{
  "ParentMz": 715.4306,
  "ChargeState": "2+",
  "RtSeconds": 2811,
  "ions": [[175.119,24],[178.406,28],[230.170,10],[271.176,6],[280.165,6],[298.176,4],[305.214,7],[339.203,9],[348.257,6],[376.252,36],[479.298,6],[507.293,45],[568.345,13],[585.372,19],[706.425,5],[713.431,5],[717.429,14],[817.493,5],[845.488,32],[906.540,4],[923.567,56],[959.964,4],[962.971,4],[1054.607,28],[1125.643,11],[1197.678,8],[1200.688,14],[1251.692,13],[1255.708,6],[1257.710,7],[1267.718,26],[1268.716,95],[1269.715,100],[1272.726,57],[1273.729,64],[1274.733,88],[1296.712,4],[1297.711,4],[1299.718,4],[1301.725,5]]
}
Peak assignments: {"y1 +R": 175.119, "y5": 585.372, "y6 +Q": 713.431, "y8 +PL": 923.567, "y9 +M": 1054.607, "b1 +[TMTpro]-A": 376.252, "b2 +M": 507.293, "b4 +PL": 717.429, "b5 +Q": 845.488, "y2-NH3": 271.176, "y5-NH3": 568.345, "y8-NH3": 906.540, "a1": 348.257, "a2": 479.298, "a5": 817.493, "p-H2O++": 706.425, "int. PSI-H2O": 280.165, "int. PSI": 298.176, "int. PLQ": 339.203, "cleaved tag": 305.214}
Match: [TMTpro]-AMPLQPSILR (confidence 0.99)
Modified residues: a TMTpro tag on the N-terminus
Elemental formula: C58[13C]7H113N15[15N]2O16S
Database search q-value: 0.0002
Source protein: DNA polymerase delta subunit 2 (POLD2, P49005)
Location: 100-109
Species: Homo sapiens
Observed mass: 1428.847 Da

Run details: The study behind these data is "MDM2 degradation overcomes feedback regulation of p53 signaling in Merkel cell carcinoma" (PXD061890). Sample from Homo sapiens. The enzyme used for digestion was trypsin. Note that the data were acquired on Orbitrap Fusion Lumos with HCD fragmentation.